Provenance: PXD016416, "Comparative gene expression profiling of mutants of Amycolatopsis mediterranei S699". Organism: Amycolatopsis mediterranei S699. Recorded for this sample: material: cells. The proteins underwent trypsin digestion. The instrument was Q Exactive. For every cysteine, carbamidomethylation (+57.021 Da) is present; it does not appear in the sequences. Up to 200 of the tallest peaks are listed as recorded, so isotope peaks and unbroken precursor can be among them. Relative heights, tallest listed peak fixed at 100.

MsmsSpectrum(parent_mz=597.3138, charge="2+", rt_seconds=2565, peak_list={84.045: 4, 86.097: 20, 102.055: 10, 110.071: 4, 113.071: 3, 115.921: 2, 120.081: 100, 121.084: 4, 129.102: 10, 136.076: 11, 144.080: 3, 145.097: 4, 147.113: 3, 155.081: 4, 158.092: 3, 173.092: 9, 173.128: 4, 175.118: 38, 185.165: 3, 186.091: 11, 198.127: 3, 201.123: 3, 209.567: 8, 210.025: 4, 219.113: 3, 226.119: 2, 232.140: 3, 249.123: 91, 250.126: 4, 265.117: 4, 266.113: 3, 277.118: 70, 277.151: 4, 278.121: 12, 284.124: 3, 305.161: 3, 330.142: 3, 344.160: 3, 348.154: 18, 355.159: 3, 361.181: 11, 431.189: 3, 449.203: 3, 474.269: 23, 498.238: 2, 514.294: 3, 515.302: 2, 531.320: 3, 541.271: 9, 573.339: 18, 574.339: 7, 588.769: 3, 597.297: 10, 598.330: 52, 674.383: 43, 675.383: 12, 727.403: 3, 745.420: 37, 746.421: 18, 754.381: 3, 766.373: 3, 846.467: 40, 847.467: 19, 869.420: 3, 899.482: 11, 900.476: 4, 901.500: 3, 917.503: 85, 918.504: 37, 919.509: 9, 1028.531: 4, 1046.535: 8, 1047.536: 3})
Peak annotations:
175.12 y1 +R
361.18 y3 +AD
474.27 y4 +I
573.34 y5 +V
674.38 y6 +T
745.42 y7 +A
846.47 y8 +T
917.50 y9 +A
1046.54 y10 +E
277.12 b2 +FE
348.15 b3 +A
449.20 b4 +T
158.09 y1-17
344.16 y3-17
727.40 y7-18
1028.53 y10-18
330.14 b3-18
431.19 b4-18
249.12 a2
145.10 int. AT-28
155.08 int. AT-18
173.09 int. AT
173.13 int. TV-28
201.12 int. TV
84.05 Imm-E-18
86.10 Imm-L/I
102.06 Imm-E
120.08 Imm-F
121.08 Imm-F 13C
250.13 a2 13C
278.12 b2 13C
574.34 y5 13C
675.38 y6 13C
746.42 y7 13C
847.47 y8 13C
918.50 y9 13C
919.51 y9 13C2
1047.54 y10 13C
Candidate: FEATATVIADR
Confidence: 99%
Runners-up: n/a
PTMs: none
Molecular formula: C52H84N14O18
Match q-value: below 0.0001